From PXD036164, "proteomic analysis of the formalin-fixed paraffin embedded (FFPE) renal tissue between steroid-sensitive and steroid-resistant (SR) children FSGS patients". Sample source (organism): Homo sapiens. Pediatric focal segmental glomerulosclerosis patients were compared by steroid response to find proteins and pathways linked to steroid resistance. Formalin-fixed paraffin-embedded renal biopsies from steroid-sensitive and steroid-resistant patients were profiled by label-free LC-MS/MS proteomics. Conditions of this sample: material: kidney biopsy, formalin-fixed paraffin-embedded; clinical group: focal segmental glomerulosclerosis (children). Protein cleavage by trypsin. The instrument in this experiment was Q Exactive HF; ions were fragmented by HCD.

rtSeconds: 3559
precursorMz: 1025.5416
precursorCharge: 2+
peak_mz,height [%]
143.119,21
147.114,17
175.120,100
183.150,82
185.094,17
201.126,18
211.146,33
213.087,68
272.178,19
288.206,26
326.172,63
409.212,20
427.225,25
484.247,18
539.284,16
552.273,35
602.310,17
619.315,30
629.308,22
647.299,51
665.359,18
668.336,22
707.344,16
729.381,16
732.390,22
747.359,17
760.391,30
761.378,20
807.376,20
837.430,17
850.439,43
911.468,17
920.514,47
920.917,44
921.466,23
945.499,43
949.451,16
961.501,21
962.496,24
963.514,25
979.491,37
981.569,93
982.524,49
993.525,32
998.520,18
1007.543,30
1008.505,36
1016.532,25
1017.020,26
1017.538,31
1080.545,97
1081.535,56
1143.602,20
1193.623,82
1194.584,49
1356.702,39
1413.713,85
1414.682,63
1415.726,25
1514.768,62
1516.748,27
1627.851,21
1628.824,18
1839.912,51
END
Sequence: PIPDLTGYITEGQIYVDR [98%]
Modifications: none; Molecular formula: C93H144N22O30; Intensity explained: 43%; Bonds covered: 12 of 17; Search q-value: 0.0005; Protein: V-type proton ATPase subunit B, brain isoform (ATP6V1B2, P21281); Precursor neutral mass: 2049.069 Da; Specificity: one end was not made by the enzyme; Residues whose order the peaks leave open: P1-I2, P3-D4, G12-Q13, Y15-D17
Identified fragments:
mz,ion
175.12,y1
552.27,y4
665.36,y5
850.44,y7
979.49,y8
1080.55,y9
1193.62,y10
1356.70,y11
1413.71,y12
707.34,y12++
1514.77,y13
1627.85,y14
1839.91,y16
211.15,b2
911.47,y16-H2O++
183.15,a2
1016.53,precursor-H2O++
1017.02,precursor-NH3++
326.17,int IPD
427.23,int PDLT
484.25,int PDLTG